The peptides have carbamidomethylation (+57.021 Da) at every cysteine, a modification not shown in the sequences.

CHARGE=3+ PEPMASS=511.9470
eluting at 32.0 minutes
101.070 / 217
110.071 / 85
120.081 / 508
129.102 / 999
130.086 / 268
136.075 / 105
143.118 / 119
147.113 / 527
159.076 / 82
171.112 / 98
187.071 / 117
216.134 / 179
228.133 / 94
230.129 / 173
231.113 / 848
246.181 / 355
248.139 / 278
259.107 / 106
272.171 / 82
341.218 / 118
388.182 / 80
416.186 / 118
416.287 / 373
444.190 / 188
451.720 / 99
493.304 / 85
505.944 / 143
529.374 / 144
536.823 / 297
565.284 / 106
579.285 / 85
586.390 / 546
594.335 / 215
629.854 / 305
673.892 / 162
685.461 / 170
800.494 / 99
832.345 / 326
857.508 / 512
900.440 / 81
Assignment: QFADSKGDVGLGLVK (firm, 99%)
PTMs: none; Molecular formula: C68H112N18O22; Mass error: -0.4 ppm; Matched intensity: 82%; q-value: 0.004; From protein: Staphylococcal nuclease domain-containing protein 1 (SND1, Q7KZF4); Species: Homo sapiens; Residues the ladder does not order: Q1-F2, G12-L13
Identified fragments: 147.113 (y1) | 246.181 (y2) | 416.287 (y4) | 529.374 (y5) | 586.390 (y6) | 685.461 (y7) | 800.494 (y8) | 857.508 (y9) | 493.304 (y10++) | 536.823 (y11++) | 594.335 (y12++) | 629.854 (y13++) | 129.102 (y1-H2O) | 130.086 (y1-NH3) | 259.107 (b2-NH3) | 444.190 (b4-H2O) | 832.345 (b8-NH3) | 416.186 (b8-H2O++) | 579.285 (b12-H2O++) | 101.070 (a1) | 248.139 (a2) | 505.944 (precursor-H2O+++) | 143.118 (internal GL-CO) | 159.076 (internal AD-CO) | 171.112 (internal GL) | 187.071 (internal AD) | 216.134 (internal SK) | 228.133 (internal GLG) | 341.218 (internal GLGL) | 388.182 (internal DSKG) | 120.081 (immonium F)

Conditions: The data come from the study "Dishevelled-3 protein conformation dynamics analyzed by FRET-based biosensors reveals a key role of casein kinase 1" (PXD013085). The analysed material came from Homo sapiens. Sample conditions: strain: HEK293; material: immunoprecipitated FLAG-DVL3 gel band from cells; genotype: FLAG-DVL3 overexpression; extract: in-gel trypsin/chymotrypsin digest, unenriched; method: nanoLC-MS/MS DDA HCD, 65 min gradient. Digestion of the proteins employed trypsin. Fragmentation by HCD.